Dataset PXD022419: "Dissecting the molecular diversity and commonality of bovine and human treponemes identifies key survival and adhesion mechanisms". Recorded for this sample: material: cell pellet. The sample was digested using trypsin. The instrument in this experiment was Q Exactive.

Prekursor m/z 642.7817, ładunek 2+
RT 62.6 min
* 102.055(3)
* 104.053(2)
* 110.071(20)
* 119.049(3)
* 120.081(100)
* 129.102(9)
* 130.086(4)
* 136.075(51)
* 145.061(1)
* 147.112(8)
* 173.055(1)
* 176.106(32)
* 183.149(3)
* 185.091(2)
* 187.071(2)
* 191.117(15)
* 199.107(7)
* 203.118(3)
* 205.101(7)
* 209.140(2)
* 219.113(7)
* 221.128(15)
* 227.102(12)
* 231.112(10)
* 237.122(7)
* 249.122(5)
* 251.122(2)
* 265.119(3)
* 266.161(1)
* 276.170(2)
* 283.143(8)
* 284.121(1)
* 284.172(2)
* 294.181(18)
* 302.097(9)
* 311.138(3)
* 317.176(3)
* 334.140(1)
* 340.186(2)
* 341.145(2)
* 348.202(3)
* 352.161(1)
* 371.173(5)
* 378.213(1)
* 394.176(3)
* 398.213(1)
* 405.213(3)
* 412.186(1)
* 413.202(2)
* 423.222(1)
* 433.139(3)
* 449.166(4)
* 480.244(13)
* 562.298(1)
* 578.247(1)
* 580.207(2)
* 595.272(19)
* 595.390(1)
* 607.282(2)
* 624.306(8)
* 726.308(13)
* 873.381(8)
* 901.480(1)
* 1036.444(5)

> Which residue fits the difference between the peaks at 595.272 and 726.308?
It works out to 131.036, which fits methionine (M) (residue mass 131.040).

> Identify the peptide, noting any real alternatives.
FTYFMN(deam)GEFK (very strong, 99%)

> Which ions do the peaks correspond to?
102.06 [imm E], 104.05 [imm M], 120.08 [imm F], 129.10 [y1-18], 130.09 [y1-17], 136.08 [imm Y], 145.06 [int. N(deam)G-28], 147.11 [y1], 173.06 [int. N(deam)G], 187.07 [int. GE], 221.13 [a2], 231.11 [b2-18], 237.12 [int. TY-28], 249.12 [b2], 265.12 [int. TY], 276.17 [y2-18], 283.14 [int. YF-28], 294.18 [y2], 302.10 [int. N(deam)GE], 311.14 [int. YF], 334.14 [int. GEF], 394.18 [b3-18], 405.21 [y3-18], 412.19 [b3], 423.22 [y3], 433.14 [int. MN(deam)GE], 449.17 [int. N(deam)GEF], 480.24 [y4], 578.25 [y5-17], 595.27 [y5], 726.31 [y6], 873.38 [y7], 1036.44 [y8]

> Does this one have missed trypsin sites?
Missed cleavages: none.